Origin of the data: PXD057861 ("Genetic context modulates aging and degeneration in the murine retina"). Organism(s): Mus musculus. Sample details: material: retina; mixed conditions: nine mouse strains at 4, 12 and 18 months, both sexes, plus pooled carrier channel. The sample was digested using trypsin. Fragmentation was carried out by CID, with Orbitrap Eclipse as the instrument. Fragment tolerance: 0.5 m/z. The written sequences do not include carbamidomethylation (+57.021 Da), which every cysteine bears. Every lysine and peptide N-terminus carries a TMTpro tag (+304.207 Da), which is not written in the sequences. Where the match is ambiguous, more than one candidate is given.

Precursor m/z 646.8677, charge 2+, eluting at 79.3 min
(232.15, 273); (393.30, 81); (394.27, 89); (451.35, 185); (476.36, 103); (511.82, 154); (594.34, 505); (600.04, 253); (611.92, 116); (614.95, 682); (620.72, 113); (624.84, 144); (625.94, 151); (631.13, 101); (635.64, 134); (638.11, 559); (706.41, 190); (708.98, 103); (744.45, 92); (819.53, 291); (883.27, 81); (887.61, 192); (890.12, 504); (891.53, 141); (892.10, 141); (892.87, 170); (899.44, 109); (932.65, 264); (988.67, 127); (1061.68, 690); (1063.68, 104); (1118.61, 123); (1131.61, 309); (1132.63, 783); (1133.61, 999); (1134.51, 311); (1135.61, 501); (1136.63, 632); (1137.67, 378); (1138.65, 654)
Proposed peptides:
1. TWNLIEGR, very strong
Modifications: only the fixed ones
Formula: C52[13C]7H94N14[15N]2O16
Intensity explained: 22%
Backbone bonds with an ion: 6 of 7
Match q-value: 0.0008
Protein: p21-activated protein kinase-interacting protein 1 (Pak1ip1, Q9DCE5)
Taxon: Mus musculus
Measured neutral mass: 1291.721 Da
Annotation: [(1061.68, "b(6)"), (638.11, "p-H2O 2+"), (819.53, "b(4)"), (232.15, "y(2)"), (932.65, "b(5)"), (887.61, "y(7)"), (706.41, "b(3)"), (1118.61, "b(7)")]